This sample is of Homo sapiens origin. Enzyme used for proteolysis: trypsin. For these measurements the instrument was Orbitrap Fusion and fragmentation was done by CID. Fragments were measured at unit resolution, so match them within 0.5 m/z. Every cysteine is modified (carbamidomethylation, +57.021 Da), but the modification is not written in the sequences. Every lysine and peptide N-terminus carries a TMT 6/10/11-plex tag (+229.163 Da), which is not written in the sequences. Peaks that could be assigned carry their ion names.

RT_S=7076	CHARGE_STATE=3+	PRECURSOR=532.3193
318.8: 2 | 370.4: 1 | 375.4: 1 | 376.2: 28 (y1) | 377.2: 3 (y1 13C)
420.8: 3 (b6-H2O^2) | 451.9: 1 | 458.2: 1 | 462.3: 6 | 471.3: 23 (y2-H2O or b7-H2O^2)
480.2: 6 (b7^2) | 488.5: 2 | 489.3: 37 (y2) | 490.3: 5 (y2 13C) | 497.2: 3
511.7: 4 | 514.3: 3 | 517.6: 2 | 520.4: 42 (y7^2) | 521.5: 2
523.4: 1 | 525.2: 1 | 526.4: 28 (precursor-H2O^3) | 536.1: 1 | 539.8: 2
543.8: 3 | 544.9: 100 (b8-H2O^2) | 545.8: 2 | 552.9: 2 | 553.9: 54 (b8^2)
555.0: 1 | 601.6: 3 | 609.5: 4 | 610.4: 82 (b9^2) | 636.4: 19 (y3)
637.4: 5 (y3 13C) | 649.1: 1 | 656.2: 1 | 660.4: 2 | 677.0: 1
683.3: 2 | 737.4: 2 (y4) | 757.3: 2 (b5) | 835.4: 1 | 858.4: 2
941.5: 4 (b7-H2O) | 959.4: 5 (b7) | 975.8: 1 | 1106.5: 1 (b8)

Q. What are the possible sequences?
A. LDPTTTTFLK 0.99

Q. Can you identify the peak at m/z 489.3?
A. mz=489.3; ion=y2; description=the last 2 residues (LK), charge 1+

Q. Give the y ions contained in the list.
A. y1, y2, y3, y4 and y7.

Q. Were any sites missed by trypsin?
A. Count: 0.